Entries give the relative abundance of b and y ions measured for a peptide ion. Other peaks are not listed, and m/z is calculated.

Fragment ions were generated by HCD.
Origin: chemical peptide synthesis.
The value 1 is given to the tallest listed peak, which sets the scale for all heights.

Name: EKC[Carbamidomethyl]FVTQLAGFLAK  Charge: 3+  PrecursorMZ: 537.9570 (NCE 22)
{147.113, 0.03} <y_1>
{218.150, 0.05} <y_2>
{258.145, 0.02} <b_2>
{268.166, 0.01} <y_5²⁺>
{303.684, 0.05} <y_6²⁺>
{331.234, 0.03} <y_3>
{332.660, 0.03} <b_5²⁺>
{360.226, 0.11} <y_7²⁺>
{383.184, 0.05} <b_6²⁺>
{418.175, 0.01} <b_3>
{424.255, 0.07} <y_8²⁺>
{447.213, 0.16} <b_7²⁺>
{474.779, 0.17} <y_9²⁺>
{478.302, 0.05} <y_4>
{503.755, 0.17} <b_8²⁺>
{524.313, 0.01} <y_10²⁺>
{535.324, 0.61} <y_5>
{539.273, 0.07} <b_9²⁺>
{565.244, 0.04} <b_4>
{567.784, 0.01} <b_10²⁺>
{597.848, 0.01} <y_11²⁺>
{606.361, 1.00} <y_6>
{641.318, 0.01} <b_11²⁺>
{664.312, 0.10} <b_5>
{677.863, 0.02} <y_12²⁺>
{697.860, 0.01} <b_12²⁺>
{719.445, 0.58} <y_7>
{733.379, 0.01} <b_13²⁺>
{741.911, 0.01} <y_13²⁺>
{765.360, 0.05} <b_6>
{847.504, 0.15} <y_8>
{893.419, 0.14} <b_7>
{948.551, 0.08} <y_9>
{1006.503, 0.01} <b_8>
{1047.620, 0.01} <y_10>

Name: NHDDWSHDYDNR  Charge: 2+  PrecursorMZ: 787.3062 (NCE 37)
{175.119, 0.12} <y_1>
{252.109, 0.55} <b_2>
{289.162, 1.00} <y_2>
{367.136, 0.09} <b_3>
{404.189, 0.06} <y_3>
{482.163, 0.09} <b_4>
{567.252, 0.36} <y_4>
{682.279, 0.16} <y_5>
{730.285, 0.08} <y_11²⁺>
{755.274, 0.06} <b_6>
{819.338, 0.21} <y_6>
{906.370, 0.27} <y_7>
{1092.449, 0.31} <y_8>
{1207.476, 0.20} <y_9>
{1322.503, 0.13} <y_10>

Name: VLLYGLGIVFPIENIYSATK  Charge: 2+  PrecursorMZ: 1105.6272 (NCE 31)
{147.113, 0.05} <y_1>
{213.160, 0.64} <b_2>
{248.160, 0.10} <y_2>
{319.198, 0.05} <y_3>
{326.244, 0.25} <b_3>
{406.230, 0.20} <y_4>
{546.329, 0.22} <b_5>
{569.293, 0.36} <y_5>
{659.413, 0.11} <b_6>
{682.377, 0.11} <y_6>
{716.434, 0.37} <b_7>
{796.420, 0.23} <y_7>
{829.518, 0.10} <b_8>
{925.463, 0.16} <y_8>
{1135.599, 1.00} <y_10>
{1282.668, 0.66} <y_11>
{1381.736, 0.49} <y_12>
{1494.820, 0.10} <y_13>

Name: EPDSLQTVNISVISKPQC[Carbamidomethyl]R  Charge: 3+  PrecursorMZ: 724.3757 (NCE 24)
{175.119, 0.06} <y_1>
{537.790, 0.03} <y_9²⁺>
{560.261, 0.09} <y_4>
{594.332, 0.04} <y_10²⁺>
{651.353, 0.24} <y_11²⁺>
{688.356, 0.03} <y_5>
{700.888, 0.21} <y_12²⁺>
{751.411, 0.81} <y_13²⁺>
{775.388, 0.06} <y_6>
{806.433, 0.13} <b_15²⁺>
{815.441, 1.00} <y_14²⁺>
{871.983, 0.21} <y_15²⁺>
{888.472, 0.06} <y_7>
{915.499, 0.08} <y_16²⁺>
{973.012, 0.06} <y_17²⁺>
{1074.572, 0.03} <y_9>

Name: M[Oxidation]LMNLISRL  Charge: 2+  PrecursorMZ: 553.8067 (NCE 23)
{132.102, 0.08} <y_1>
{261.127, 0.52} <b_2>
{288.203, 0.07} <y_2>
{375.235, 0.40} <y_3>
{392.167, 0.36} <b_3>
{423.747, 0.05} <y_7²⁺>
{488.259, 0.38} <b_8²⁺>
{488.319, 0.37} <y_4>
{506.210, 0.12} <b_4>
{601.403, 0.24} <y_5>
{619.294, 0.30} <b_5>
{715.446, 0.74} <y_6>
{732.378, 0.10} <b_6>
{819.410, 0.04} <b_7>
{846.487, 1.00} <y_7>
{959.571, 0.11} <y_8>

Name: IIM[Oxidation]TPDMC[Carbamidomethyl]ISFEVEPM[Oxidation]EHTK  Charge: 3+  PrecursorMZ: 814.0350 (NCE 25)
{147.113, 0.02} <y_1>
{227.175, 0.27} <b_2>
{374.211, 0.29} <b_3>
{379.679, 0.08} <y_6²⁺>
{385.219, 0.01} <y_3>
{475.258, 0.10} <b_4>
{493.734, 0.02} <y_8²⁺>
{558.255, 0.02} <y_9²⁺>
{631.790, 0.05} <y_10²⁺>
{675.306, 0.06} <y_11²⁺>
{731.848, 0.02} <y_12²⁺>
{758.350, 0.35} <y_6>
{811.863, 0.01} <y_13²⁺>
{818.379, 0.01} <b_7>
{877.383, 0.02} <y_14²⁺>
{887.393, 0.20} <y_7>
{978.409, 0.06} <b_8>
{983.423, 1.00} <y_16²⁺>
{986.461, 0.17} <y_8>
{1033.947, 0.68} <y_17²⁺>
{1091.493, 0.02} <b_9>
{1107.465, 0.80} <y_18²⁺>
{1115.504, 0.13} <y_9>
{1178.525, 0.02} <b_10>
{1262.572, 0.08} <y_10>
{1349.604, 0.15} <y_11>
{1454.636, 0.02} <b_12>
{1462.688, 0.05} <y_12>

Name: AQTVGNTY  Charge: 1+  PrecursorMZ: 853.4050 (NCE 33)
{182.081, 0.06} <y_1>
{200.103, 0.98} <b_2>
{301.151, 1.00} <b_3>
{397.172, 0.07} <y_3>
{400.219, 0.05} <b_4>
{454.193, 0.03} <y_4>
{457.241, 0.06} <b_5>
{553.262, 0.13} <y_5>
{571.283, 0.03} <b_6>
{654.309, 0.07} <y_6>
{672.331, 0.04} <b_7>

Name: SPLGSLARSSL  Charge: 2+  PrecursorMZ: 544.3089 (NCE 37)
{132.102, 0.01} <y_1>
{185.092, 0.28} <b_2>
{219.134, 0.01} <y_2>
{298.176, 0.04} <b_3>
{306.166, 0.01} <y_3>
{355.198, 0.03} <b_4>
{391.730, 0.01} <b_8²⁺>
{435.246, 0.01} <b_9²⁺>
{442.230, 0.01} <b_5>
{462.267, 0.03} <y_4>
{500.793, 0.05} <y_10²⁺>
{533.304, 0.12} <y_5>
{646.388, 0.10} <y_6>
{733.420, 0.18} <y_7>
{782.452, 0.01} <b_8>
{790.442, 1.00} <y_8>
{869.484, 0.01} <b_9>
{903.526, 0.47} <y_9>
{956.516, 0.01} <b_10>
{1000.579, 0.01} <y_10>

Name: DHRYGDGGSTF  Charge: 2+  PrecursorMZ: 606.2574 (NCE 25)
{166.086, 0.58} <y_1>
{253.093, 0.27} <b_2>
{267.134, 0.50} <y_2>
{409.194, 0.19} <b_3>
{429.678, 0.13} <b_8²⁺>
{468.209, 0.08} <y_5>
{473.194, 0.50} <b_9²⁺>
{523.718, 1.00} <b_10²⁺>
{548.744, 0.28} <y_10²⁺>
{572.258, 0.07} <b_4>
{629.279, 0.09} <b_5>
{744.306, 0.27} <b_6>
{801.327, 0.09} <b_7>
{803.321, 0.15} <y_8>
{858.349, 0.25} <b_8>
{945.381, 0.59} <b_9>
{959.422, 0.36} <y_9>
{1046.429, 0.42} <b_10>

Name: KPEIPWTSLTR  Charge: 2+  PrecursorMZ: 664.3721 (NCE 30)
{175.119, 0.05} <y_1>
{226.155, 0.15} <b_2>
{276.167, 0.01} <y_2>
{355.198, 0.09} <b_3>
{382.208, 0.01} <y_6²⁺>
{389.251, 0.01} <y_3>
{430.735, 0.06} <y_7²⁺>
{468.282, 0.32} <b_4>
{476.283, 0.02} <y_4>
{487.277, 0.02} <y_8²⁺>
{565.334, 0.01} <b_5>
{577.330, 0.03} <y_5>
{600.325, 0.15} <y_10²⁺>
{751.414, 0.01} <b_6>
{763.410, 0.05} <y_6>
{852.461, 0.01} <b_7>
{860.462, 1.00} <y_7>
{939.493, 0.01} <b_8>
{973.547, 0.12} <y_8>
{1052.578, 0.01} <b_9>
{1102.589, 0.16} <y_9>
{1153.625, 0.01} <b_10>
{1199.642, 0.26} <y_10>

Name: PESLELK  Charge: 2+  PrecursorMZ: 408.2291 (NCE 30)
{147.113, 0.27} <y_1>
{227.103, 0.01} <b_2>
{260.197, 0.38} <y_2>
{389.239, 0.09} <y_3>
{427.219, 0.11} <b_4>
{556.261, 0.15} <b_5>
{669.345, 0.03} <b_6>
{718.398, 1.00} <y_6>

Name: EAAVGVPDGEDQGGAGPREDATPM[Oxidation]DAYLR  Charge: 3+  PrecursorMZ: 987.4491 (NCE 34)
{175.119, 0.30} <y_1>
{201.087, 0.48} <b_2>
{272.124, 0.71} <b_3>
{288.203, 0.04} <y_2>
{371.193, 0.09} <b_4>
{428.214, 0.64} <b_5>
{441.213, 0.03} <y_7²⁺>
{451.266, 0.04} <y_3>
{522.303, 1.00} <y_4>
{527.282, 0.10} <b_6>
{637.330, 0.06} <y_5>
{775.867, 0.02} <y_13²⁺>
{784.366, 0.01} <y_6>
{796.384, 0.01} <b_9>
{804.378, 0.02} <y_14²⁺>
{839.896, 0.01} <y_15²⁺>
{868.407, 0.04} <y_16²⁺>
{881.419, 0.06} <y_7>
{896.908, 0.05} <b_19²⁺>
{896.918, 0.05} <y_17²⁺>
{960.947, 0.17} <y_18²⁺>
{982.466, 0.01} <y_8>
{1018.461, 0.04} <y_19²⁺>
{1053.503, 0.09} <y_9>
{1082.982, 0.01} <y_20²⁺>
{1111.493, 0.19} <y_21²⁺>
{1168.512, 0.03} <b_12>
{1168.530, 0.03} <y_10>
{1169.006, 0.06} <y_22²⁺>
{1217.532, 0.52} <y_23²⁺>
{1267.067, 0.01} <y_24²⁺>
{1295.577, 0.10} <y_25²⁺>
{1297.573, 0.01} <y_11>
{1345.112, 0.02} <y_26²⁺>

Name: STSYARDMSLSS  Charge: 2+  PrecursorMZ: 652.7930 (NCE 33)
{106.050, 0.30} <y_1>
{189.087, 0.32} <b_2>
{193.082, 1.00} <y_2>
{276.119, 0.04} <b_3>
{456.698, 0.03} <b_8²⁺>
{500.214, 0.03} <b_9²⁺>
{556.756, 0.03} <b_10²⁺>
{666.321, 0.06} <b_6>
{781.348, 0.14} <b_7>
{795.367, 0.09} <y_7>
{866.404, 0.19} <y_8>
{912.388, 0.23} <b_8>
{999.420, 0.71} <b_9>
{1029.467, 0.23} <y_9>
{1112.504, 0.52} <b_10>
{1116.499, 0.43} <y_10>
{1199.536, 0.05} <b_11>

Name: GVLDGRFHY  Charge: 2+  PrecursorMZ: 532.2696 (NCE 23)
{157.097, 0.27} <b_2>
{182.081, 0.37} <y_1>
{270.181, 0.10} <b_3>
{319.140, 0.09} <y_2>
{340.169, 0.13} <y_5²⁺>
{385.208, 0.09} <b_4>
{397.683, 0.12} <y_6²⁺>
{441.733, 0.92} <b_8²⁺>
{442.230, 0.27} <b_5>
{454.225, 1.00} <y_7²⁺>
{466.208, 0.05} <y_3>
{503.759, 0.11} <y_8²⁺>
{598.331, 0.04} <b_6>
{679.331, 0.30} <y_5>
{745.399, 0.15} <b_7>
{794.358, 0.67} <y_6>
{882.458, 0.20} <b_8>
{907.442, 0.67} <y_7>